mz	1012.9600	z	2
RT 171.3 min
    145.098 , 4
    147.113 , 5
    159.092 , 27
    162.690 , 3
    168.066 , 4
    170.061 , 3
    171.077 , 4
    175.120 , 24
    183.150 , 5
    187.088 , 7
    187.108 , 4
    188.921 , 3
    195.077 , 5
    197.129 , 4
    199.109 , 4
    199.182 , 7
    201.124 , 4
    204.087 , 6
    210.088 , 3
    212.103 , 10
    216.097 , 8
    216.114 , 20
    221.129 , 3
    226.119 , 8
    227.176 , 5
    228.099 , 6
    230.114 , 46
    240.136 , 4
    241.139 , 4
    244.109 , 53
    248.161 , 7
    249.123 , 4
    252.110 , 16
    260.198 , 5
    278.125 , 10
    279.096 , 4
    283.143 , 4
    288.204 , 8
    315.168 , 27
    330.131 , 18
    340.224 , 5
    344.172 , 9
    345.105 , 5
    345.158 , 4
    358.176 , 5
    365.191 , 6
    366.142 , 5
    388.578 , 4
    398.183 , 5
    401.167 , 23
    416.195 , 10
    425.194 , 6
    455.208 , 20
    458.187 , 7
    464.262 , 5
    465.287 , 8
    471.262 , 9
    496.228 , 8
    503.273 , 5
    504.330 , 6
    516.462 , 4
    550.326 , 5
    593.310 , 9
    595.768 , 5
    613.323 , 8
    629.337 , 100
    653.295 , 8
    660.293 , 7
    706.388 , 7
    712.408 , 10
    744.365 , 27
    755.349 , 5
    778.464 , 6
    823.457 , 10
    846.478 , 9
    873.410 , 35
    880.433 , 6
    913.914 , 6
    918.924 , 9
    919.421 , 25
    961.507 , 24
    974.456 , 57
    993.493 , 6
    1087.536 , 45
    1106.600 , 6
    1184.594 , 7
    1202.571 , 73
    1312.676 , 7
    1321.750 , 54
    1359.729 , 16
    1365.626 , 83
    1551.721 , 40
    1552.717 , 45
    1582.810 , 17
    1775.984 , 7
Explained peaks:
y3 +PQA	315.168
y4 +R	471.262
y6 +GT	629.337
y7 +D	744.365
y8 +E	873.410
y9 +T	974.456
y10 +L	1087.536
y11 +D	1202.571
y12 +Y	1365.626
y13 +W	1551.721
b2 +GW	244.109
b3 +T	345.158
b4-H2O	455.208
a2	216.114
int(TQ-H2O)	212.103
int(PQ)	226.119
int(TQ)	230.114
int(YD)	279.096
int(WTQ-H2O)	398.183
int(WTQ)	416.195
Imm-W	159.092
y13 isotope	1552.717
Peptide candidates:
1. GWTQWYDLTEDGTRPQA picked at isotope +1 | fairly confident, 90%
Modified residues: none
Share of listed intensity explained: 56%
Bond coverage: 12 of 16
Protein: Extended synaptotagmin-2 (ESYT2, A0FGR8)
Location: 903-919
Taxon: Homo sapiens
Precursor neutral mass: 2023.905 Da (M+1 peak)
Order not shown by the fragments: G1-W2, G12-T13, P15-A17

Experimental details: Taxonomy: Homo sapiens. Note that fragmentation was by HCD.